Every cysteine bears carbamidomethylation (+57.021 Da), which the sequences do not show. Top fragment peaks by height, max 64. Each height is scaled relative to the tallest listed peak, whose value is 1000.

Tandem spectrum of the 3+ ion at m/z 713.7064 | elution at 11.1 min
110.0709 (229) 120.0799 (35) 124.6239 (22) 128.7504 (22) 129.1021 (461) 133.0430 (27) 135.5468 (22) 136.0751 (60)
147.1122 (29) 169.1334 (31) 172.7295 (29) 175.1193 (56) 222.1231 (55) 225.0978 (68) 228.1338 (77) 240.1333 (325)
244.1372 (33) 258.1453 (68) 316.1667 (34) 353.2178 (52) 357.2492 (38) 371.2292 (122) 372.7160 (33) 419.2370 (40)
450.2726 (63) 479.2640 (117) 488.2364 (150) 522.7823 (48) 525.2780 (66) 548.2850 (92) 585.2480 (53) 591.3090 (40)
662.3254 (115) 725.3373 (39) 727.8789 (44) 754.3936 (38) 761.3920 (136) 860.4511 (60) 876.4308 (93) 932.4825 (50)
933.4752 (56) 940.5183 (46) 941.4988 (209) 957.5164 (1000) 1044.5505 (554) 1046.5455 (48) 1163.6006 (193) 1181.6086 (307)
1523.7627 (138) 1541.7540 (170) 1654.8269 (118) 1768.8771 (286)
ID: EKLNLSCIHSPVVNELMR 99%
Modified residues: only the fixed ones; Calculated mass: 2138.0976 Da; Precursor error: -0.1 ppm; Matched intensity: 76%; Cleavages seen: 13 of 17; Precursor neutral mass: 2138.097 Da; Order not shown by the fragments: E1-K2, S6-I8, L16-M17
Marked peaks:
957.52	y8
1044.55	y9
240.13	b2-H2O
1181.61	y10
1768.88	y15
110.07	H immonium
941.50	y16(2+)
1163.60	y10-H2O
1541.75	y13
1523.76	y13-H2O
761.39	y6
371.23	b3
1654.83	y14
479.26	y8(2+)
662.33	y5
876.43	y15-NH3(2+)
548.29	y4
228.13	internal-LN
225.10	internal-HS
258.15	b2
860.45	y7
175.12	y1
353.22	b3-H2O
932.48	y16-H2O(2+)
522.78	y9(2+)
419.24	y3
591.31	y10(2+)
133.04	C(cam) immonium

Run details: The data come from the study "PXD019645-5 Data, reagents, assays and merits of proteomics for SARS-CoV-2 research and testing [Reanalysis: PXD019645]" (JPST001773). Deep-scale proteomes of cell line models used in SARS-CoV-2 research (Calu-3, Caco-2, ACE2-transfected A549, Vero E6) and proteome changes upon viral infection of Vero E6 cells, reanalysed here. Cell lysate digested and fractionated offline (about 48 fractions); fractions analysed by LC-MS/MS on an Orbitrap Fusion Lumos, processed with MaxQuant. Peptides were produced with trypsin as the protease. The peptides were measured on Orbitrap Fusion Lumos.